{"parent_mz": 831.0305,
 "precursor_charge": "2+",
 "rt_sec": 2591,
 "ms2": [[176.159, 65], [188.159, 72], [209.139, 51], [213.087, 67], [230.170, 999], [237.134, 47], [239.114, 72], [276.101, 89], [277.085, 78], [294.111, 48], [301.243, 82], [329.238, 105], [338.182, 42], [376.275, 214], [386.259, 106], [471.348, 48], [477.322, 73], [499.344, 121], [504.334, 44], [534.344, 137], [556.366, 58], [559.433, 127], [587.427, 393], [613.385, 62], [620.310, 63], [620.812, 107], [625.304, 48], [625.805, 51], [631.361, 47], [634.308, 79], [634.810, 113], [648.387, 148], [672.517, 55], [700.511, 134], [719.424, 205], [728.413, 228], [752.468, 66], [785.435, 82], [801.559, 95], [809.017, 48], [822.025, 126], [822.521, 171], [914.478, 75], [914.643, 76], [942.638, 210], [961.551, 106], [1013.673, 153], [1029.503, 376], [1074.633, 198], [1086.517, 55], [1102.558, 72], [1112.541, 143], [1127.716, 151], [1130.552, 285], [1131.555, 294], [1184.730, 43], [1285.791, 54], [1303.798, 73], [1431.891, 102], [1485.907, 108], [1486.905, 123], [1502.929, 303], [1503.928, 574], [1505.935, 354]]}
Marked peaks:
376.275  y1 +K(+229.16)
477.322  y2 +T
534.344  y3 +G
648.387  y4 +N
719.424  y5 +A
961.551  y7 +EI
1074.633  y8 +L
587.427  b1 +(+229.16)-K(+229.16)
700.511  b2 +L
942.638  b4 +EI
1013.673  b5 +A
1127.716  b6 +N
1184.730  b7 +G
1285.791  b8 +T
631.361  y4-NH3
559.433  a1
672.517  a2
801.559  a3
914.643  a4
822.025  prec-H2O^2
822.521  prec-NH3^2
230.170  whole tag
Assignment: (+229.16)-K(+229.16)LEIANGTK(+229.16) - high
PTMs: a TMT 6/10/11-plex tag on the N-terminus, a TMT 6/10/11-plex tag on K1 and a TMT 6/10/11-plex tag on K9
Calculated mass: 1660.0492 Da
Matched intensity: 44%
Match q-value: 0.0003
Observed mass: 1660.046 Da
Order taken from the database: E3-I4

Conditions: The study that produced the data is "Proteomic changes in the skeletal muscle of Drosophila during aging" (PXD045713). Biological source: Drosophila melanogaster. The sample: run type: fraction series; strain: w1118; material: thorax (skeletal muscle), male; mixed conditions: age 1 week and 8 weeks; fraction: 4. Cleaved with trypsin. For these measurements the instrument was Orbitrap Fusion and fragmentation was done by HCD.